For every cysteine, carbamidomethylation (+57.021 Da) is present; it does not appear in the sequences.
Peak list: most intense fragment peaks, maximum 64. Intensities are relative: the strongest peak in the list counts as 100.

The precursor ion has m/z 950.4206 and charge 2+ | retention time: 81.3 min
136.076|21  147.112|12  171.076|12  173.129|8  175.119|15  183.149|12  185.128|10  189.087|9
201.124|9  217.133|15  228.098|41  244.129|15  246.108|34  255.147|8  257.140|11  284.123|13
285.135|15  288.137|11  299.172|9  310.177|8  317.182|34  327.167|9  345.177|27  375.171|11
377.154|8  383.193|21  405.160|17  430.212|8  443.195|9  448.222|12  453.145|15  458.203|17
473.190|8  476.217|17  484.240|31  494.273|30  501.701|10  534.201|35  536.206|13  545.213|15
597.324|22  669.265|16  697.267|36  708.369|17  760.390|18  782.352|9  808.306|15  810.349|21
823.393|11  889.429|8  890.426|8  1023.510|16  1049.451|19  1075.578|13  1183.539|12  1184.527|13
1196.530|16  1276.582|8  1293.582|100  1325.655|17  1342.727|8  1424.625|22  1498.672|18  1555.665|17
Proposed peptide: TSGVMMPFCEYISSYK, very strong, 99%
PTMs: only the fixed ones | Formula: C84H126N18O26S3 | Monoisotopic mass: 1898.8253 Da | Mass error: +0.7 ppm | Explained intensity: 63% | Bond coverage: 13 of 15 | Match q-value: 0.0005 | Protein's organism: Ovis aries | Measured neutral mass: 1898.827 Da | Termini: one end was not made by the enzyme | Residues the ladder does not order: T1-S2
Peaks accounted for: Imm-Y 136.076; y1 147.112; b2-18 171.076; IS-28 internal 173.129; b2 189.087; IS internal 201.124; b3-18 228.098; SGV internal 244.129; b3 246.108; GVM internal 288.137; y2 310.177; a4 317.182; b4-18 327.167; b4 345.177; SGVM internal 375.171; PFC internal 405.160; a5 448.222; CEY internal 453.145; b5-18 458.203; b5 476.217; y4 484.240; PFCE internal 534.201; y5 597.324; PFCEY internal 697.267; y6 760.390; PFCEYI internal 810.349; y7 889.429; y7+i 890.426; y8 1049.451; y9 1196.530; y10 1293.582; y11 1424.625; y12 1555.665

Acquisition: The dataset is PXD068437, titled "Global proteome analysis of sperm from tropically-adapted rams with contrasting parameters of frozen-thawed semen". Material from Ovis aries was analysed. Recorded for this sample: strain: hair sheep. Peptides were produced with trypsin as the protease. The spectra were recorded on Q Exactive Plus.